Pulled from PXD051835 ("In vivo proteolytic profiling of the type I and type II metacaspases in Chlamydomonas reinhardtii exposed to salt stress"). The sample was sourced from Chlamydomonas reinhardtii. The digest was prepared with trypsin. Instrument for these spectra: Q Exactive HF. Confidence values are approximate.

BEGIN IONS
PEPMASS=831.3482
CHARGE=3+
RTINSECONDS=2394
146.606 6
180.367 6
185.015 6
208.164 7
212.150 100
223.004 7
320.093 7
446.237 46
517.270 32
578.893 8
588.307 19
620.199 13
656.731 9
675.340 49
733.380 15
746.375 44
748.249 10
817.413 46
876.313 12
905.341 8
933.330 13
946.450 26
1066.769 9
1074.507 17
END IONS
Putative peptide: M[Oxidation]DGGGGEQQGGGGEGGAGAEAASAAPSSR - 90%
PTMs: oxidation on M1
Chemical formula: C94H150N34O44S
Precursor error: -1.5 ppm
Source protein: Polymerase beta nucleotidyltransferase (MUT68, A0FEN2)
Position in protein: 858-886
Organism: Chlamydomonas reinhardtii
Peak labels: 675.340 = y7, 817.413 = y9, 446.237 = y4, 746.375 = y8, 517.270 = y5, 946.450 = y10, 588.307 = y6, 1074.507 = y12, 933.330 = b10, 620.199 = b7, 876.313 = b9, 748.249 = b8, 905.341 = a10, 320.093 = b3